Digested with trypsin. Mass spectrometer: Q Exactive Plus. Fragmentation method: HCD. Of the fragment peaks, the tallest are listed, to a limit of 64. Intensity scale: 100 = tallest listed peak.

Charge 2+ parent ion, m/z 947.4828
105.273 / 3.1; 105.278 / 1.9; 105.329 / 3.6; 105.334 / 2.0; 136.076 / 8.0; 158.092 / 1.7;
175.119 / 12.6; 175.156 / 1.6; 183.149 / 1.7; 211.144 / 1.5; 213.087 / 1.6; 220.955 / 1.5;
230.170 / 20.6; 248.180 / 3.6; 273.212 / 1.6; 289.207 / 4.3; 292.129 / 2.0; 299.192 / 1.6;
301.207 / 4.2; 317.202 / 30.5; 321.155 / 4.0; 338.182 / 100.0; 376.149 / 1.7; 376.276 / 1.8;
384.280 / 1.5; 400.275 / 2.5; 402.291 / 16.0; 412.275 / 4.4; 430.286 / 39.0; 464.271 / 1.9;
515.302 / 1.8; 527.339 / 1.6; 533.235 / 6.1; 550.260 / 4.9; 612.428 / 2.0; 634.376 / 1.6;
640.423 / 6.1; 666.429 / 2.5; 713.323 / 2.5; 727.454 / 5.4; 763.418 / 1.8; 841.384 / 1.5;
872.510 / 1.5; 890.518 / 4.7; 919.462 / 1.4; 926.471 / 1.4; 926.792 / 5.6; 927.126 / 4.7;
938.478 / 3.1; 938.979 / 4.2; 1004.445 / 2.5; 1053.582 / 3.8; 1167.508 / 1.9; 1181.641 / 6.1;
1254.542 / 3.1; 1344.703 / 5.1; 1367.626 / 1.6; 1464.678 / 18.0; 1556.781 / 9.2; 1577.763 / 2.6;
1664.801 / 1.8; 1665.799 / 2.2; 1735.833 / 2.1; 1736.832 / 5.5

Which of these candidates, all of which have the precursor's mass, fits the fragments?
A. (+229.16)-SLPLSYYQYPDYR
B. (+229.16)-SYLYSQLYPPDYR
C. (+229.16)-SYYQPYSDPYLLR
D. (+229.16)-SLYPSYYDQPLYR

Answer: A
b and y ion matches: 21 for A, 7 for B, 3 for C and 7 for D.

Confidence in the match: confident, 99%
Labelled peaks:
136.076,imm. Y
158.092,y1-17
175.119,y1
183.149,internal LP-28
211.144,internal LP
213.087,internal PD
230.170,tag ion
289.207,a1
292.129,internal YQ
317.202,b1
321.155,y2-17
338.182,y2
376.149,internal YPD
402.291,a2
412.275,b2-18
430.286,b2
527.339,b3
533.235,y4-17
550.260,y4
612.428,a4
640.423,b4
713.323,y5
727.454,b5
841.384,y6
872.510,b6-18
890.518,b6
938.478,parent-18(2+)
938.979,parent-18(2+) isotope
1004.445,y7
1053.582,b7
1167.508,y8
1181.641,b8
1254.542,y9
1344.703,b9
1367.626,y10
1464.678,y11
1556.781,b11
1577.763,y12